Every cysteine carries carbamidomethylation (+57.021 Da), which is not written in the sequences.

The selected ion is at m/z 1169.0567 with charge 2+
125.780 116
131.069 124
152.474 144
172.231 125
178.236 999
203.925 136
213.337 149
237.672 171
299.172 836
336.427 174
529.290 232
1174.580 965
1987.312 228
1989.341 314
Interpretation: NALMVLNEM[+15.9949]MPNEQVANQFK
Posterior probability: 30%
Close rivals: NALMVLNEMM[+15.9949]PNEQVANQFK - 25%
The site of the modification is ambiguous.
Observed mass: 2336.099 Da
Ions assigned for the first candidate:
b3: 299.172
b5: 529.290
y10: 1174.580

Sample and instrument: The study's record names Spodoptera frugiperda and Trichoplusia ni. Recorded for this sample: strain: High Five; material: cells; extract: tryptic peptides, high pH reversed-phase prefractionated; method: MaxQuant Andromeda peak list, HCD FTMS. The digestion used trypsin. Fragment m/z values are singly charged equivalents where a charge could be assigned, and as recorded otherwise.